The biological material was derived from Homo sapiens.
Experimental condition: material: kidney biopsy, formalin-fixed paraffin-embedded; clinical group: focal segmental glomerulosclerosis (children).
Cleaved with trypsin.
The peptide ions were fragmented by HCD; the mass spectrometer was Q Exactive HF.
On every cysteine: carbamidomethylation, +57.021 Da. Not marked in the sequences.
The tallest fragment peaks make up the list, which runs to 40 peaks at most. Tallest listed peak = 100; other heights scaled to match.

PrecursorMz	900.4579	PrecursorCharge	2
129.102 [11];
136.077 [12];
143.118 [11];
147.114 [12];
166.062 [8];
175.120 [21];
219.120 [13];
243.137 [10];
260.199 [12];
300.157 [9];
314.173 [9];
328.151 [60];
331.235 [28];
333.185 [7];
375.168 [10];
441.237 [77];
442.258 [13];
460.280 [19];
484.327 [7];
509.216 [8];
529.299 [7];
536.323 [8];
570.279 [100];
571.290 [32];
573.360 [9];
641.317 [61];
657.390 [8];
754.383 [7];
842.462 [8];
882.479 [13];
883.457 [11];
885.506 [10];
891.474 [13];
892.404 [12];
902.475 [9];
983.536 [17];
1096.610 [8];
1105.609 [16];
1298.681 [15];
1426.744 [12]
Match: (fo)-HATGNWGYLDQVAALR
Match confidence: 0.40
Precursor neutral mass: 1798.901 Da
Fragment assignments: y1 = 175.12; y8 = 885.51; y10 = 1105.61; b1 = 166.06; b5 = 509.22; immonium Y = 136.08